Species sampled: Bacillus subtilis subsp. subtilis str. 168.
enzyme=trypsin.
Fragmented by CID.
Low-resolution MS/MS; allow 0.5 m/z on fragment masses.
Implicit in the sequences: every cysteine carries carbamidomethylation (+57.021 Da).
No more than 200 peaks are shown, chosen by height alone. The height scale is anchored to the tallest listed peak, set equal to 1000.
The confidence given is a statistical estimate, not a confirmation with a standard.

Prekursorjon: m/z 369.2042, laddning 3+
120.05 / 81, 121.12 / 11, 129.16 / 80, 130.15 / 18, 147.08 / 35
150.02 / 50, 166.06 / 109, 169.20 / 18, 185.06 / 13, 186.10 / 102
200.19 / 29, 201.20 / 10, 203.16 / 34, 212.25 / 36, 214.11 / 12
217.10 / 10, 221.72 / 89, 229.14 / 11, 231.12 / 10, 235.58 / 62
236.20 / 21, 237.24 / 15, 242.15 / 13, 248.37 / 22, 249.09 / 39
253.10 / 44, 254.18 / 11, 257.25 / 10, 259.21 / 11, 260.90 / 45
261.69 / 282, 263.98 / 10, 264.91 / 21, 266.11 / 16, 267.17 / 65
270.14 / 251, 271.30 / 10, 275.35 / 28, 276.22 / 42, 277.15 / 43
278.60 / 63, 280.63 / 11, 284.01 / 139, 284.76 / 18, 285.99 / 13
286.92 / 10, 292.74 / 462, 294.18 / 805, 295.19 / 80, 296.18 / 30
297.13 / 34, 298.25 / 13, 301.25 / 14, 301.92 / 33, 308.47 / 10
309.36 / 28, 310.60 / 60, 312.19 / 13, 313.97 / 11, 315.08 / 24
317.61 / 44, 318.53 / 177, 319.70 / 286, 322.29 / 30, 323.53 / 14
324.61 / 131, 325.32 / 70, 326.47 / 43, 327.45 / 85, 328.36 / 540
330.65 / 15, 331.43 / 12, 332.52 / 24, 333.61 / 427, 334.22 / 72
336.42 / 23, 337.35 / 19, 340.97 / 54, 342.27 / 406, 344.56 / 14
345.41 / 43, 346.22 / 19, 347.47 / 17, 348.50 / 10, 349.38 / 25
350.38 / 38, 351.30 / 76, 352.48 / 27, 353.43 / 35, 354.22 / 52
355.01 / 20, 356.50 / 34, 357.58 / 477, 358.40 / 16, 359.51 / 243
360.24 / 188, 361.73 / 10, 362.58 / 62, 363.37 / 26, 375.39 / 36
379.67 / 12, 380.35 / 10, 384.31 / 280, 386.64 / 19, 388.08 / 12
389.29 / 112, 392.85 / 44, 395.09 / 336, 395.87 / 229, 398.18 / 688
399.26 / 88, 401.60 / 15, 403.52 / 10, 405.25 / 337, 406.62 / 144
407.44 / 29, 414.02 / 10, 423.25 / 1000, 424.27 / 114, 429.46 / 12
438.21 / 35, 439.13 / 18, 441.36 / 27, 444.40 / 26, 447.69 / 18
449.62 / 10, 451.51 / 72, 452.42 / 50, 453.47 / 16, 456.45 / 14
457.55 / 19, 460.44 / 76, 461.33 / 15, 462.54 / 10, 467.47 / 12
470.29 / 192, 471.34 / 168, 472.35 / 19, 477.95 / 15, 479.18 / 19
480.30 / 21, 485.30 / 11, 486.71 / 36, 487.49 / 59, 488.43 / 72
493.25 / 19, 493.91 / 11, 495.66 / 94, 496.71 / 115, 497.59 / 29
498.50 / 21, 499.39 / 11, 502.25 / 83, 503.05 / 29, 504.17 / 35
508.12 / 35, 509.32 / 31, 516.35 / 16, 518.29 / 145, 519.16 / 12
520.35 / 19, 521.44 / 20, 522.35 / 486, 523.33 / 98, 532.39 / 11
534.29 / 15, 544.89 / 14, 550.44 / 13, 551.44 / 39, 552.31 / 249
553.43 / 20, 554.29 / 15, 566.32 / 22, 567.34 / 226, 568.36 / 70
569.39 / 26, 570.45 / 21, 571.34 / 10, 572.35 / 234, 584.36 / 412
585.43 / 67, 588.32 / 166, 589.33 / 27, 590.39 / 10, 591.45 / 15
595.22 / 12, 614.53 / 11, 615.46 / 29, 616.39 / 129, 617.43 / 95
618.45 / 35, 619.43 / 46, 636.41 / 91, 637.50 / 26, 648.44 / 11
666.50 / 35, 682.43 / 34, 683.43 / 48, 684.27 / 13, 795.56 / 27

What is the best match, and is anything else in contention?
#1 LREANVEFK, secure

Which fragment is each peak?
y2 at 294.18, y3 at 423.25, y4 at 522.35, y4++ at 261.69, y5 at 636.41, y8++ at 496.71, b2 at 270.14, b4 at 470.29, b5 at 584.36, b5++ at 292.74, b6 at 683.43, b6++ at 342.27, b7++ at 406.62, y3-H2O at 405.25, immonium F at 120.05, y3 isotope at 424.27, y4 isotope at 523.33, b5 isotope at 585.43, y5 isotope at 637.50, b6 isotope at 684.27

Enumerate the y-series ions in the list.
y2, y3, y4, y5 and y8.

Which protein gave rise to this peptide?
Large ribosomal subunit protein uL10 (rplJ, P42923), residues 45 to 53.

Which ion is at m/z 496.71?
m/z 496.71 is y8++: the last 8 residues (REANVEFK), charge 2+.

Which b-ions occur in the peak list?
b2, b4, b5, b6 and b7.